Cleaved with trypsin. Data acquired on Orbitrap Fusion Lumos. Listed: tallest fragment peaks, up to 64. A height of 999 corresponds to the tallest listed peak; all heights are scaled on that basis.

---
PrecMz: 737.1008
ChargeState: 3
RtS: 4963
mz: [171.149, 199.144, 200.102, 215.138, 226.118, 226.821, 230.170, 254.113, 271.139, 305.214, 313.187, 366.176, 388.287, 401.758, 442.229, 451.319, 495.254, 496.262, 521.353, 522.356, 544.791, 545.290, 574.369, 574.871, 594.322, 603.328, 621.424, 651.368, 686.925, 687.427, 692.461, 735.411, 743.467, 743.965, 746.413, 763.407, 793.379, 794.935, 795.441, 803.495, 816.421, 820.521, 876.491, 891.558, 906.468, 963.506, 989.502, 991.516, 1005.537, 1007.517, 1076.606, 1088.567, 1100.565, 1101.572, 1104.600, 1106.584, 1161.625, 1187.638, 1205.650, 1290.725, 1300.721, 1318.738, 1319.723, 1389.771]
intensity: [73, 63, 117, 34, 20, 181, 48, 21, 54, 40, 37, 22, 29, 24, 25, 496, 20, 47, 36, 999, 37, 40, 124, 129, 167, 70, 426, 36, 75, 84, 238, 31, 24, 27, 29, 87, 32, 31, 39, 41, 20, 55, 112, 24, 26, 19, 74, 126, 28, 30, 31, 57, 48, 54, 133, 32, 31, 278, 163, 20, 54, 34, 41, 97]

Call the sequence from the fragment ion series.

The precursor ion (m/z 737.1008, charge 3+) has a neutral mass of 2208.281 Da.

The y ions, taken from the C-terminus, build up from water plus a proton (19.018):
y1 451.319: +432.301 = K(+304.21)
y2 522.356: +71.037 = A
y3 621.424: +99.068 = V
y4 692.461: +71.037 = A
y5 820.521: +128.060 = Q
y6 891.558: +71.037 = A
Step from the final y ion to the whole peptide (MH+): 1317.73 = a gap (residues unknown)

b ladder from the N-terminus, baseline proton = 1.007:
b2 199.144: +198.137 = maybe V + V
b4 442.229: +243.085 = a gap that fits D + Q, or E + N, or G + W (order open)
b(n) 763.407: +321.178 = a gap (residues unknown)
b(n) 876.491: +113.084 = L/I
b(n) 991.516: +115.025 = D
b(n) 1104.600: +113.084 = L/I
b(n) 1205.650: +101.050 = T
b(n) 1318.738: +113.088 = L/I
b(n) 1389.771: +71.033 = A

The steps fix [198.137][243.085][321.178]LDLTLAQAVAK(tmtpro), where a mass stands for residues that they leave open. Read L as L or I.

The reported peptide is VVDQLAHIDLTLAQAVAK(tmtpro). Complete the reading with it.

Gap 198.137 -> VV (198.137)
Gap 243.085 -> DQ (243.086)
Gap 321.178 -> LAH (321.180)
Whole peptide: calculated 2208.280 Da, measured 2208.281.

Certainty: secure, 99%
Ion assignments:
- 171.15: a2
- 199.14: b2
- 200.10: int AQ
- 215.14: int LT
- 271.14: int AQA
- 305.21: tag ion
- 313.19: int QLA
- 366.18: int HID
- 442.23: b4
- 451.32: y1
- 496.26: b9++
- 522.36: y2
- 594.32: b11-H2O++
- 603.33: b11++
- 621.42: y3
- 692.46: y4
- 735.41: a7
- 763.41: b7
- 794.94: b15++
- 795.44: b15++ 13C
- 803.50: y5-NH3
- 820.52: y5
- 876.49: b8
- 891.56: y6
- 991.52: b9
- 1076.61: a10
- 1104.60: b10
- 1187.64: b11-H2O
- 1205.65: b11
- 1300.72: b12-H2O
- 1318.74: b12
- 1389.77: b13